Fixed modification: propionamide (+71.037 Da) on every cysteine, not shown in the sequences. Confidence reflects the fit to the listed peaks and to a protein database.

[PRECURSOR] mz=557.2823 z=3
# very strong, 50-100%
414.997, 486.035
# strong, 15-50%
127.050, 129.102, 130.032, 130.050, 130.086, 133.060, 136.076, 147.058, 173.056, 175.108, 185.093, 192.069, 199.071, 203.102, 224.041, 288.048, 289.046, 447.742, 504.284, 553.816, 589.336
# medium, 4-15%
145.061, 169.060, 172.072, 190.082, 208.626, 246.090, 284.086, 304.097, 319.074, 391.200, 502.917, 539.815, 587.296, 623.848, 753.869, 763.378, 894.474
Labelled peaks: 133.060 = y(1) +N, 190.082 = y(2) +G, 203.102 = b(2) +TT, 391.200 = b(7) 2+, 894.474 = b(8) +I, 447.742 = b(8) 2+, 504.284 = b(9) 2+ +I, 553.816 = b(10) 2+ +V, 589.336 = b(11) 2+ +A, 172.072 = y(2)-H2O, 173.056 = y(2)-NH3, 185.093 = b(2)-H2O, 763.378 = b(7)-H2O, 175.108 = a(2)
Candidates, best first:
* TTQANKHIIVACEGN (99%)
Formula: C69H116N22O24S; Theoretical neutral mass: 1668.8254 Da; Matched intensity: 35%; Source protein: Ribonuclease pancreatic (RNASE1, P61823); Protein positions: 125-139; Order taken from the database: Q3-H7, C12-E13

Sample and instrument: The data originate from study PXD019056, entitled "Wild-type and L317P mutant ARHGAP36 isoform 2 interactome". Derived from Mus musculus. Sample conditions: strain: NIH-3T3; material: fibroblast cells; treatment: retroviral transduction of ARHGAP36-LAP; time: 24 hours after transduction; medium: DMEM with 10% calf serum; extract: LAP tandem affinity purification (anti-GFP and S-protein beads), on-bead digest. Protease used: trypsin.